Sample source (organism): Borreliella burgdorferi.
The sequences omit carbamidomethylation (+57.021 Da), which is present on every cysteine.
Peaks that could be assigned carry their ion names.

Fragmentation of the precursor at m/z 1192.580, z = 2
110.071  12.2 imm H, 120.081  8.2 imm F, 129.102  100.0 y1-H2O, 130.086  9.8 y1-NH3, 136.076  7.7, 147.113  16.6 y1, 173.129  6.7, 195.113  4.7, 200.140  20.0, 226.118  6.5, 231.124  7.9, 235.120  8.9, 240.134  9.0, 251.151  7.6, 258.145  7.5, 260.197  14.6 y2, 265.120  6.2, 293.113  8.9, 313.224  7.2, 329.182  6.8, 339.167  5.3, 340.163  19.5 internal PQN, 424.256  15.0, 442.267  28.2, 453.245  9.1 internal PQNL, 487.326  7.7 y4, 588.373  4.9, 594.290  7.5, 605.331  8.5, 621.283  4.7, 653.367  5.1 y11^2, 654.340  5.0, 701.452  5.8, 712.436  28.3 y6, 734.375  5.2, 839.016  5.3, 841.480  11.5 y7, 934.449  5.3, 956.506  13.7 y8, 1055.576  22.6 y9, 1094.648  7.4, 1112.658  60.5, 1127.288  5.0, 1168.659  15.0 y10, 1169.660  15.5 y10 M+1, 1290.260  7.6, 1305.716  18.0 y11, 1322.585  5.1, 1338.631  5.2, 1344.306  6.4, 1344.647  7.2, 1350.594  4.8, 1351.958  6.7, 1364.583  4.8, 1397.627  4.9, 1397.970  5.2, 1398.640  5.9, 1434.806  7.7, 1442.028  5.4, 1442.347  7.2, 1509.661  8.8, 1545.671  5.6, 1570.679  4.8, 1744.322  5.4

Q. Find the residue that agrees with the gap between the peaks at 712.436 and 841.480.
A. The residue mass of glutamate (E) is 129.043, which matches the gap of 129.044.

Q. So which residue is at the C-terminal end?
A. K, that is, lysine.

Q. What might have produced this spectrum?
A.
#1 S(ph)T(ph)VFDKLKHLVDEPQNLIK - confident, 99%